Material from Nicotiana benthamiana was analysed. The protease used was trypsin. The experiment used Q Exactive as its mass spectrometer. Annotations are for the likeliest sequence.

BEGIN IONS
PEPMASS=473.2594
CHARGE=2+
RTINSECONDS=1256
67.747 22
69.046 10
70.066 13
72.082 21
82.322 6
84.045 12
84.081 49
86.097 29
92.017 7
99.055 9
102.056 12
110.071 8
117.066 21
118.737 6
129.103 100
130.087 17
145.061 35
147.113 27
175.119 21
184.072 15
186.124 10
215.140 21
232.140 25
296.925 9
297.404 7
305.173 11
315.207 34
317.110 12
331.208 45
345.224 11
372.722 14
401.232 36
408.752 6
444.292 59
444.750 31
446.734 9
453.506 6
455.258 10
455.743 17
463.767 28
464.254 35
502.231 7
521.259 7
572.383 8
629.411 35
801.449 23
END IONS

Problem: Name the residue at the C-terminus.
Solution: Arginine, written R.

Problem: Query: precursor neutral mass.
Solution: With 1.00728 as the proton mass, (m/z − 1.00728) × 2 = 944.504 Da.

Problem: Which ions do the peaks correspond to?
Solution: 444.292 = y_4, 84.081 = imm K-NH3, 331.208 = y_3, 401.232 = y_8++, 464.254 = parent-H2O++, 145.061 = b_2, 629.411 = y_6, 315.207 = y_6++, 444.750 = y_9++, 86.097 = imm L/I, 232.140 = y_2, 801.449 = y_8, 117.066 = a_2, 72.082 = imm V, 175.119 = y_1, 184.072 = b_3-H2O, 372.722 = y_7++, 317.110 = b_4, 186.124 = internal-GK, 572.383 = y_5, 502.231 = b_6

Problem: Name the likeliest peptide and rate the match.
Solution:
#1 GSGDGKIVGR [almost certain, 99%]

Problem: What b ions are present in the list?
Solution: b2, b4 and b6.